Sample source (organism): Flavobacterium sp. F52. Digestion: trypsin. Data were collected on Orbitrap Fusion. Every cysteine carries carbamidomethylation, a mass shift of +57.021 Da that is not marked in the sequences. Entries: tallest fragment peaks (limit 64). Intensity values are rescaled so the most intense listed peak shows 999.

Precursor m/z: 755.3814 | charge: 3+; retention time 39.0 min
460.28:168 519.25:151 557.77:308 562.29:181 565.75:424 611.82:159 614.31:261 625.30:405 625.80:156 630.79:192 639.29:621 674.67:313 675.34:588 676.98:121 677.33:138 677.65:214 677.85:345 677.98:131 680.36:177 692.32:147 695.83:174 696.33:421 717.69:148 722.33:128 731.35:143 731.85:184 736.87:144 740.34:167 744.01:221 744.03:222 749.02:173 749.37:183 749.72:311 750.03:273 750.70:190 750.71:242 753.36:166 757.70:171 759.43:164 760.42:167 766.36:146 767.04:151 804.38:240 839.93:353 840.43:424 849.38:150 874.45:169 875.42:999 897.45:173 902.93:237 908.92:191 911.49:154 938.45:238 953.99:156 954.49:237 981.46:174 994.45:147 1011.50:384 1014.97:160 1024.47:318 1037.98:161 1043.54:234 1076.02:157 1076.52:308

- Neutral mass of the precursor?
  First m/z − 1.00728, then × 3: 2263.122 Da.

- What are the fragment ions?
  840.43 -> y14++ 13C, 1011.50 -> y17++, 839.93 -> y14++, 674.67 -> y17+++, 557.77 -> b9++, 1076.52 -> y18++ 13C, 614.31 -> b10++, 938.45 -> b16++, 902.93 -> b15++, 954.49 -> y16++ 13C, 749.37 -> p-H2O+++, 695.83 -> b11++, 897.45 -> y15++, 874.45 -> y8, 460.28 -> y4, 753.36 -> b12++, 759.43 -> y7, 1076.02 -> y18++, 953.99 -> y16++, 519.25 -> y9++, 717.69 -> y18+++

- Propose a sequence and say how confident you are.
  - IEDIDKREDIYDAIDALEK (99%)